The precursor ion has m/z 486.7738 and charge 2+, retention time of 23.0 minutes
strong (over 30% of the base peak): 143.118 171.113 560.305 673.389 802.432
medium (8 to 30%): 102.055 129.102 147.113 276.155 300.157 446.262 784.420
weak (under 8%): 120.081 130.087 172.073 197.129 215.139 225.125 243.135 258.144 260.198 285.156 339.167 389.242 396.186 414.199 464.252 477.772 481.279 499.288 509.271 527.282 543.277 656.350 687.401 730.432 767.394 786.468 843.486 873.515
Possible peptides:
1. GLEINGLEK [firm]
Chemical formula: C42H73N11O15; Calculated monoisotopic mass: 971.5288 Da; Precursor error: +4.4 ppm; Protein: Phosphomevalonate dehydratase large subunit (MMP1663, Q6LWP6); Species: Methanococcus maripaludis; Stretches of unproven order: G1-L2
Assignments: imm. E 102.055, y1-H2O 129.102, y1-NH3 130.087, a2 143.118, y1 147.113, b2 171.113, NG internal 172.073, LE-CO internal 215.139, LE-H2O internal 225.125, LE internal 243.135, y2-H2O 258.144, y2 276.155, ING internal 285.156, b3 300.157, y3 389.242, EING internal 414.199, y4 446.262, prec-H2O(2+) 477.772, a5 499.288, b5-H2O 509.271, b5 527.282, y5-NH3 543.277, y5 560.305, y6 673.389, y7-H2O 784.420, y7 802.432

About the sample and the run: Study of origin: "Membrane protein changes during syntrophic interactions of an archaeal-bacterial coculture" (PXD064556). Species listed for the study: Nitratidesulfovibrio vulgaris str. Hildenborough and Methanococcus maripaludis S2. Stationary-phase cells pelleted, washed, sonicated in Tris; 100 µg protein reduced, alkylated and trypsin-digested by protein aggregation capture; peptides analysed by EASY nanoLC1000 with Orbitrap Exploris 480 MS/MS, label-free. Sample conditions: treatment: monoculture; material: whole cells; medium: CCMA medium, anaerobic, 37 °C; time: stationary phase. Digestion of the proteins employed trypsin. Acquisition details: instrument Orbitrap Exploris 480, fragmentation HCD.